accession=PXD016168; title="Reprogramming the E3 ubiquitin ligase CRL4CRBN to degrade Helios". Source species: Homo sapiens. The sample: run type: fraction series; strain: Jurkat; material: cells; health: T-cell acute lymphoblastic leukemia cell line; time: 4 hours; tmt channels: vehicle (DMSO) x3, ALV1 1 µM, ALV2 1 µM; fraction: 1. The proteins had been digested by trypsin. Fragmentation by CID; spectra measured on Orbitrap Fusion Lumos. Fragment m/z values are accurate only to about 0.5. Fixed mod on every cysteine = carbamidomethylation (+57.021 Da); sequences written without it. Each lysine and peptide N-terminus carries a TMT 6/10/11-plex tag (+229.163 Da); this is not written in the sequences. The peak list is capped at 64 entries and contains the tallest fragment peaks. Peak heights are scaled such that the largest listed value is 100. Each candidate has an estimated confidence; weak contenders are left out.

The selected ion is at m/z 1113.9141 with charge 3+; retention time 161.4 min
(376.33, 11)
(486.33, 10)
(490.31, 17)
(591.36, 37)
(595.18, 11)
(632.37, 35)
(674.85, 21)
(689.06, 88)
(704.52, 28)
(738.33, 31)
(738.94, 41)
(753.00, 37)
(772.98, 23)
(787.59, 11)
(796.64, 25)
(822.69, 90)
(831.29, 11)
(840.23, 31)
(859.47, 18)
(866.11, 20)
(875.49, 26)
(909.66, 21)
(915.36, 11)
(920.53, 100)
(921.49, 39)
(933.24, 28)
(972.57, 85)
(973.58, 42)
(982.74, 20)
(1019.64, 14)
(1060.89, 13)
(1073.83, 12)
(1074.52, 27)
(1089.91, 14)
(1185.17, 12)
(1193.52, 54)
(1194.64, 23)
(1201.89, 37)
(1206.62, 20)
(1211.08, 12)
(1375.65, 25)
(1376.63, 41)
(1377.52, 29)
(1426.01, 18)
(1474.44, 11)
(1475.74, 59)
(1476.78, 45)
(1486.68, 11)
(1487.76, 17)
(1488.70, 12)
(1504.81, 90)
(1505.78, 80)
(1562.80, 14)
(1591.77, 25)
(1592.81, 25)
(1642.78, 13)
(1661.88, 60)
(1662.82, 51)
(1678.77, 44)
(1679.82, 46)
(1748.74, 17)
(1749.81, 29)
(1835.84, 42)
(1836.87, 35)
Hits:
* TPGESSAISM[Oxidation]GIVSVSSPDVSSVSELTNK 99%
Modifications: oxidation on M10
Elemental formula: C135[13C]8H241N33[15N]2O53S
Precursor error: +1.1 ppm
Matched intensity: 79%
Cleavages seen: 15 of 28
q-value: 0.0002
Species: Homo sapiens
Neutral mass: 3338.720 Da
Residues the ladder does not order: T1-A7, S9-M10, G11-I12, P18-V20, S24-L26
Fragment ions: y1 (376.33); y2 (490.31); y3 (591.36); y4 or y11^2+ (704.52); y12^2+ (753.00); b14-H2O^2+ (772.98); y13^2+ (796.64); b15-H2O^2+ (822.69); y14^2+ (840.23); b7 (859.47); b16-H2O^2+ (866.11); b17-H2O^2+ (909.66); y6 (920.53); y6 iso1 (921.49); y16^2+ (933.24); b8 (972.57); b8 iso1 (973.58); y17^2+ (982.74); y7 (1019.64); b20^2+ (1074.52); y9 (1193.52); y9 iso1 (1194.64); b10 (1206.62); b23^2+ (1211.08); b26^2+ (1375.65); b12 (1376.63); b12 iso1 (1377.52); b27^2+ (1426.01); b13 (1475.74); b13 iso1 (1476.78); y12-H2O (1486.68); y12-NH3 (1487.76); y12-NH3 iso1 (1488.70); y12 (1504.81); y12 iso1 (1505.78); b14 (1562.80); y13 (1591.77); y13 iso1 (1592.81); b15 (1661.88); b15 iso1 (1662.82); y14 (1678.77); y14 iso1 (1679.82); b16 (1748.74); b17 (1835.84); b17 iso1 (1836.87)